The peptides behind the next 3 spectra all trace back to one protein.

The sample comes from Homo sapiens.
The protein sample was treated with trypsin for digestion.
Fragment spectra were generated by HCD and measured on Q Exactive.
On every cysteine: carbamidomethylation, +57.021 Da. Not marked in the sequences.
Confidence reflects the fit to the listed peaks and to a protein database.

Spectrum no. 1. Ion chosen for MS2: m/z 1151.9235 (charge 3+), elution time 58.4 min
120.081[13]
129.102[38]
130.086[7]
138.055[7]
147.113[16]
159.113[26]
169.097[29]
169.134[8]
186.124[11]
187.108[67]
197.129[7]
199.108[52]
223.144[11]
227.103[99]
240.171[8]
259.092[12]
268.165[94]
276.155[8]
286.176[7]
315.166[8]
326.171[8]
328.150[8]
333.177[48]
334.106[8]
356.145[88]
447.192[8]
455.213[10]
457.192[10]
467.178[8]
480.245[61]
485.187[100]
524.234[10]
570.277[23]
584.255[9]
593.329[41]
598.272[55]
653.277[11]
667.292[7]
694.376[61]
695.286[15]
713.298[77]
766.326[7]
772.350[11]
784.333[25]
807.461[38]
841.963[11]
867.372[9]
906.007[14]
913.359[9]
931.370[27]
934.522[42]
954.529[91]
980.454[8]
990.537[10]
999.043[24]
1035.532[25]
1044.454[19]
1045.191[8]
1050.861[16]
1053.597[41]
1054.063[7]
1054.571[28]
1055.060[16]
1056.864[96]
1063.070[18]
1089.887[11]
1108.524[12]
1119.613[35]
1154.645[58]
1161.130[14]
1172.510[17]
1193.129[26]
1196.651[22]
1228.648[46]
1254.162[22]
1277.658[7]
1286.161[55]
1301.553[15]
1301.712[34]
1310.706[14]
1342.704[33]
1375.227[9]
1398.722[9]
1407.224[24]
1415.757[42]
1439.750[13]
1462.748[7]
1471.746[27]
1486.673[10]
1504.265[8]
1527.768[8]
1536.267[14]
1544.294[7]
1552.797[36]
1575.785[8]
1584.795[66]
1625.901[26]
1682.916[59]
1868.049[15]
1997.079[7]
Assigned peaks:
y1 +K	147.113
y2 +E	276.155
y3 +G	333.177
y4 +F	480.245
y5 +L	593.329
y6 +T	694.376
y7 +L	807.461
y8 +F	954.529
y9 +V	1053.597
y10 +T	1154.645
y11 +F	1301.712
y12 +N	1415.757
y14 +PI	1625.901
y15 +G	1682.916
y15++	841.963
y16++ +K	906.007
y17++ +G	934.522
y18 +E	1997.079
y18++	999.043
y19++ +Q	1063.070
y20++ +L	1119.613
y21++ +M[Oxidation]	1193.129
y22++ +A	1228.648
y23++ +D	1286.161
y24++ +L	1342.704
y25++ +E	1407.224
y26++ +E	1471.746
y27++ +E	1536.267
y28++ +P	1584.795
y28+++	1056.864
y29+++ +V	1089.887
b2 +VS	187.108
b3 +V	286.176
y1-H2O	129.102
y1-NH3	130.086
y3-H2O	315.166
y12-NH3	1398.722
y19-H2O++	1054.063
y21-CH4SO++	1161.130
y22-CH4SO++	1196.651
y23-CH4SO++	1254.162
y23-NH3++	1277.658
y24-CH4SO++	1310.706
y25-CH4SO++	1375.227
y26-CH4SO++	1439.750
y26-H2O++	1462.748
y27-CH4SO++	1504.265
y28-CH4SO++	1552.797
y28-H2O++	1575.785
b2-H2O	169.097
b3-H2O	268.165
b9-H2O	980.454
a2	159.113
internal VP-CO	169.134
internal GK	186.124
internal VP	197.129
internal PE-CO	199.108
internal PE	227.103
internal EE	259.092
internal VPE	326.171
internal DAM[Oxidation]	334.106
internal PEE	356.145
internal LDAM[Oxidation]	447.192
internal VPEE	455.213
internal PEEE	485.187
internal PEEEL	598.272
internal PEEELD	713.298
imm. F	120.081
Proposed sequence: VSVPEEELDAM[Oxidation]LQEGKGPINFTVFLTLFGEK
Confidence: almost certain, 99%
Other possibilities: none found

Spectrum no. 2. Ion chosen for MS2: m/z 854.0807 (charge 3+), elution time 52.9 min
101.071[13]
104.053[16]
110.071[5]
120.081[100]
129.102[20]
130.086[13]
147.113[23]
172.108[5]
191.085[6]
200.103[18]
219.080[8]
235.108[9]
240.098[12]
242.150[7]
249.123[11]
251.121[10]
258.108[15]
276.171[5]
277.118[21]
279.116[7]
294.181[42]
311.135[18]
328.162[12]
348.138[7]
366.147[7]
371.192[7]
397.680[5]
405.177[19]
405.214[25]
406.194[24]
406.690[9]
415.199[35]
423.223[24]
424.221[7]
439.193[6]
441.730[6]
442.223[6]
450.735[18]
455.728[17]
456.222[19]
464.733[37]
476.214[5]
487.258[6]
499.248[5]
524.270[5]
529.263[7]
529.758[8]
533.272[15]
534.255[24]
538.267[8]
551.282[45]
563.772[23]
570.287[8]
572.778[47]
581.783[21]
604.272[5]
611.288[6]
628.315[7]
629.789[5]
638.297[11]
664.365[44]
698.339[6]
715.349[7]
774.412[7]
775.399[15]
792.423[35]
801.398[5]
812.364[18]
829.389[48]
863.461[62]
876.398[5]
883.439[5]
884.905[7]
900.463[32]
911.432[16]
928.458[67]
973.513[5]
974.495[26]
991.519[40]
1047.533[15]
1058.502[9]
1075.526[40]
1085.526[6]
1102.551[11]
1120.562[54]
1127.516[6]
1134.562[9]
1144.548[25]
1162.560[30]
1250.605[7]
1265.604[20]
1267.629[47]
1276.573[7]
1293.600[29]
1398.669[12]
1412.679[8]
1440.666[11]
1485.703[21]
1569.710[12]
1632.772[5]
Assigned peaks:
y1 +K	147.113
y2 +F	294.181
y3 +E	423.223
y4 +Q	551.282
y5 +I	664.365
y6 +Q	792.423
y7 +A	863.461
y8 +Q	991.519
y9 +E	1120.562
y10 +F	1267.629
y11 +M	1398.669
y12 +S	1485.703
y13 +F	1632.772
b2 +QA	200.103
b3 +Q	328.162
b6 +RGS	628.315
b7 +S	715.349
b8 +N	829.389
b8++	415.199
b9 +V	928.458
b9++	464.733
b10 +F	1075.526
b10++	538.267
b11 +S	1162.560
b11++	581.783
b12 +M	1293.600
b13 +F	1440.666
b14 +E	1569.710
b16++ +QA	884.905
y1-H2O	129.102
y1-NH3	130.086
y2-H2O	276.171
y3-H2O	405.214
y3-NH3	406.194
y4-H2O	533.272
y4-NH3	534.255
y6-H2O	774.412
y6-NH3	775.399
y8-H2O	973.513
y8-NH3	974.495
y8-H2O++	487.258
y9-H2O	1102.551
y10-NH3	1250.605
b3-NH3	311.135
b6-NH3	611.288
b8-NH3	812.364
b8-NH3++	406.690
b9-NH3	911.432
b9-H2O++	455.728
b9-NH3++	456.222
b10-NH3	1058.502
b10-H2O++	529.263
b10-NH3++	529.758
b11-H2O	1144.548
b11-H2O++	572.778
b12-NH3	1276.573
b12-H2O++	638.297
b16-NH3++	876.398
a1	101.071
a2	172.108
a8	801.398
a9	900.463
a10	1047.533
a11	1134.562
a12	1265.604
a13	1412.679
internal SM-CO	191.085
internal SM	219.080
internal FS	235.108
internal EQ-H2O	240.098
internal QI	242.150
internal FE-CO	249.123
internal MF-CO	251.121
internal EQ	258.108
internal FE	277.118
internal MF	279.116
internal FSM-H2O	348.138
internal FSM	366.147
internal IQE	371.192
internal FEQ	405.177
internal FEQA	476.214
internal QIQE	499.248
imm. M	104.053
imm. F	120.081
Proposed sequence: QAQRGSSNVFSMFEQAQIQEFK
Confidence: almost certain, 99%
Other possibilities: none found

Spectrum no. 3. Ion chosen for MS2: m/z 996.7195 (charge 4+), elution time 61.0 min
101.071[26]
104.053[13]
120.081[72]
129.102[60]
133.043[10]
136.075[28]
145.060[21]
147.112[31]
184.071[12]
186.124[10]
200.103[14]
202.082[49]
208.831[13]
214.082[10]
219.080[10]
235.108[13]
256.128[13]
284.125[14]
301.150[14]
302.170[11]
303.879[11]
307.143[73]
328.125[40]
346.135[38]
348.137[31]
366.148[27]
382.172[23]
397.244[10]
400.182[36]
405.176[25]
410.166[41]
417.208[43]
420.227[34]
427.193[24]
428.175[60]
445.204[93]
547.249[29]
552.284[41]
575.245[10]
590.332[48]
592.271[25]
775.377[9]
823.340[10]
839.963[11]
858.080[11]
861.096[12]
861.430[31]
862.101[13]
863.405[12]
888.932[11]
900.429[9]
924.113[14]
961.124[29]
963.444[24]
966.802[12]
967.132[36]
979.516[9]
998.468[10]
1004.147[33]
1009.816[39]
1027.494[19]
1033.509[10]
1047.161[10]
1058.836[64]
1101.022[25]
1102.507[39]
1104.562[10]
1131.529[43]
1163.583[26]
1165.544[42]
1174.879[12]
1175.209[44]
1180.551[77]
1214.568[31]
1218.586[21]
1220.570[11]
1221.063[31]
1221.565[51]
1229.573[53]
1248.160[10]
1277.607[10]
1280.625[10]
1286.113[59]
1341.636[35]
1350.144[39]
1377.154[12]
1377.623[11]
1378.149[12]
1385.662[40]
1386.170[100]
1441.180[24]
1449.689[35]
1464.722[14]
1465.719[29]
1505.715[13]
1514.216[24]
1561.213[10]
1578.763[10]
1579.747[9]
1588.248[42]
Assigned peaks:
y1 +K	147.112
y2 +C	307.143
y3 +I	420.227
y5 +GI	590.332
y9++	552.284
y10 +D	1218.586
y14++	863.405
y16++ +EA	963.444
y17++ +K	1027.494
y18++ +F	1101.022
y19++ +E	1165.544
y20++ +Q	1229.573
y21++ +I	1286.113
y22++ +Q	1350.144
y22+++	900.429
y23++ +A	1385.662
y23+++	924.113
y24++ +Q	1449.689
y24+++	966.802
y25++ +E	1514.216
y25+++	1009.816
y26+++ +F	1058.836
y27+++ +M	1102.507
y28+++ +S	1131.529
y29+++ +F	1180.551
b2 +GS	145.060
b4 +SN	346.135
b5 +V	445.204
b6 +F	592.271
y1-H2O	129.102
y20-H2O++	1220.570
y20-NH3++	1221.063
y21-NH3++	1277.607
y22-NH3++	1341.636
y23-NH3++	1377.154
y24-NH3++	1441.180
y25-NH3++	1505.715
b3-H2O	214.082
b4-H2O	328.125
b5-H2O	427.193
b5-NH3	428.175
b6-NH3	575.245
a5	417.208
internal SN-H2O	184.071
internal QA	200.103
internal SN	202.082
internal SM	219.080
internal FS	235.108
internal SNV	301.150
internal FSM-H2O	348.137
internal FSM	366.148
internal FEQ	405.176
imm. Q	101.071
imm. M	104.053
imm. F	120.081
imm. C(cam)	133.043
y24+++ iso1	967.132
y20-NH3++ iso1	1221.565
y23++ iso1	1386.170
Proposed sequence: GSSNVFSMFEQAQIQEFKEAFSCIDQNRDGIICK
Confidence: almost certain, 99%
Other possibilities: none found

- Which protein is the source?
  Myosin regulatory light chain 2, atrial isoform (MYL7, Q01449).

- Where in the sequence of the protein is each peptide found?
  QAQRGSSNVFSMFEQAQIQEFK (17-38), GSSNVFSMFEQAQIQEFKEAFSCIDQNRDGIICK (21-54), VSVPEEELDAMLQEGKGPINFTVFLTLFGEK (67-97).

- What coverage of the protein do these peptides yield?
  69 of 175 amino acid residues (39%).